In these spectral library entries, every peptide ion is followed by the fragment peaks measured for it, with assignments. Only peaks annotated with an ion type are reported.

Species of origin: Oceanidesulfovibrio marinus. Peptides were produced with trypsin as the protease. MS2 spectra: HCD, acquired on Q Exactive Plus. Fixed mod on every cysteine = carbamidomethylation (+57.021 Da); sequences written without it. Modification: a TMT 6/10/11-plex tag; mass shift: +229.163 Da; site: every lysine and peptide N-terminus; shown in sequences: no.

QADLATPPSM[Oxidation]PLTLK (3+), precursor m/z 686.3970
101.071	0.108 immonium Q
230.170	0.397 cleaved tag
264.134	0.164 internal PPS-H2O
282.145	0.162 internal PPS
376.275	0.598 y1
400.775	0.191 y5++
429.180	0.249 internal PPSM[Oxidation]
489.359	0.317 y2
544.292	0.396 b3
582.862	0.650 y9-CH4SO++
590.407	0.510 y3
614.861	0.945 y9++
657.377	0.277 b4
665.063	0.155 precursor-CH4SO+++
703.487	0.110 y4
728.412	0.567 b5
800.544	0.816 y5
811.451	0.384 b6-H2O
829.461	1.000 b6
Assignment confidence: 99%

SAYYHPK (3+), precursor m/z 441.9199
110.072	1.000 immonium H
136.076	0.602 immonium Y
230.170	0.301 cleaved tag
237.168	0.081 y2++
376.275	0.102 y1
388.239	0.065 b2
473.328	0.439 y2
551.305	0.155 b3
686.371	0.044 a4
714.364	0.189 b4
Assignment confidence: 90%